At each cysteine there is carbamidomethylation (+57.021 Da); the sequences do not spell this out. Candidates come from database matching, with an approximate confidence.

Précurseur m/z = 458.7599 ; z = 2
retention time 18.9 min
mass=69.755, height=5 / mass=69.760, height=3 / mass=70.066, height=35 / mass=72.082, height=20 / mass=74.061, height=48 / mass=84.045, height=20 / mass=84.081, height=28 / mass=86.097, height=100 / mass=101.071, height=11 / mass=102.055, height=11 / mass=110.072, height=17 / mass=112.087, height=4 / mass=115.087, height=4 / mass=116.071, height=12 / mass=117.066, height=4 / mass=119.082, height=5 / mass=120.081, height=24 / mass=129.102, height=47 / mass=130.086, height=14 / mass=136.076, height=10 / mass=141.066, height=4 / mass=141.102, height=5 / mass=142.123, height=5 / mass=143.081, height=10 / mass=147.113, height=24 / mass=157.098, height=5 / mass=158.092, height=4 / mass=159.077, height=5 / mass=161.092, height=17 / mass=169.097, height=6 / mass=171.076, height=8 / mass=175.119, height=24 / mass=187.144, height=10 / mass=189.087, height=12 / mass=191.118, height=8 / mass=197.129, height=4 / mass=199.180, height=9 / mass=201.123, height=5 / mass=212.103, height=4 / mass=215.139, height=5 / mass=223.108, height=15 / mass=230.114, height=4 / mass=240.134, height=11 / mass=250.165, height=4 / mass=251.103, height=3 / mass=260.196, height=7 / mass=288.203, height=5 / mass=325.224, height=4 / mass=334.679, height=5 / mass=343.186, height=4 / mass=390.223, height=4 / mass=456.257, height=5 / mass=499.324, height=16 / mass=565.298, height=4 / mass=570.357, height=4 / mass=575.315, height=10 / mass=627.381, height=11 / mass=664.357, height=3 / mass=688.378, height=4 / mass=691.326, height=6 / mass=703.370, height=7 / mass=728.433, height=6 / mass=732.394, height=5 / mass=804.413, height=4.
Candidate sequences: {"TSTGAPAAIK": "very strong"}
Chemical formula: C39H69N11O14
Theoretical neutral mass: 915.5025 Da
Error: +2.9 ppm
Bonds covered: 6 of 9
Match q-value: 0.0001
Neutral mass: 915.505 Da
Residues whose order the peaks leave open: T1-S2, P6-A8
Annotated peaks:
- immonium P, 70.066
- a1, 74.061
- immonium K-NH3, 84.081
- immonium L/I, 86.097
- internal-AA-CO, 115.087
- y1-H2O, 129.102
- y1-NH3, 130.086
- internal-TG-H2O, 141.066
- internal-AP-CO, 141.102
- internal-AA, 143.081
- y1, 147.113
- internal-TG, 159.077
- a2, 161.092
- internal-AP, 169.097
- b2-H2O, 171.076
- b2, 189.087
- internal-TGA-H2O, 212.103
- internal-TGA, 230.114
- internal-APA, 240.134
- y5++, 250.165
- y2, 260.196
- y5, 499.324
- y6, 570.357
- y7, 627.381
- y8, 728.433

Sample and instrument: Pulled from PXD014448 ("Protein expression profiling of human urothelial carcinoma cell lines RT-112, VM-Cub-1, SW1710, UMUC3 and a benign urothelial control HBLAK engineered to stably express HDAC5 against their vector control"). Biological source: Homo sapiens. Recorded for this sample: strain: SW1710; material: cultured cells; genotype: empty vector control; health: urothelial carcinoma; medium: DMEM GlutaMAX with 10% fetal calf serum. Digest: trypsin. Acquired on Q Exactive with HCD.